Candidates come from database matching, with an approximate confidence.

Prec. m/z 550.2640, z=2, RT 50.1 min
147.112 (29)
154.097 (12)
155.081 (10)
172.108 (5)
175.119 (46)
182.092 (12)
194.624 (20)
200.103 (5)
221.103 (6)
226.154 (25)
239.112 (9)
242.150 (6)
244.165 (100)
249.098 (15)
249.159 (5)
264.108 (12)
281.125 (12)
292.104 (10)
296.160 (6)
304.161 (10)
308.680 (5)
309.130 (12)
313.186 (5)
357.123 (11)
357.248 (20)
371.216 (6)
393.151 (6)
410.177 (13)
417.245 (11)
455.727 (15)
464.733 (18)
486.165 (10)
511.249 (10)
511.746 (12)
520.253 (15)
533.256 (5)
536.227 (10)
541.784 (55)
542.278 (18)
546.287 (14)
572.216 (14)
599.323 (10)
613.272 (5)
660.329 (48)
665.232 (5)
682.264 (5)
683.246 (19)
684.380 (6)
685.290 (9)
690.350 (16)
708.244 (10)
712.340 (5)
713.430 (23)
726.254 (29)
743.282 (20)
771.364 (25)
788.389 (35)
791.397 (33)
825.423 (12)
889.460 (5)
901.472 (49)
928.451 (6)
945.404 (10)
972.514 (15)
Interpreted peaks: 147.112: y1 +K; 244.165: y2 +P; 357.248: y3 +L; 690.350: y6 +SMD; 791.397: y7 +T; 928.451: y8 +H; 464.733: y8(2+); 309.130: b2 +[+43.0058]-QH; 410.177: b3 +T; 743.282: b6 +SMD; 226.154: y2-H2O; 455.727: y8-H2O(2+); 292.104: b2-NH3; 393.151: b3-NH3; 726.254: b6-NH3
Interpretation: [+43.0058]-QHTSMDLPK
Certainty: good, 90%
Elemental formula: C45H74N14O16S | Calculated mass: 1098.5128 Da | Share of listed intensity explained: 34% | Bond coverage: 6 of 8

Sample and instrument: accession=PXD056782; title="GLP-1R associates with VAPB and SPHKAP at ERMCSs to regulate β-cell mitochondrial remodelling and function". Sample origin: Rattus norvegicus. Sample details: material: beta cell line (insulinoma cells); extract: anti-FLAG co-immunoprecipitate, on-bead tryptic digest. Proteolysis was carried out with trypsin. Instrument = Q Exactive; fragmentation = HCD.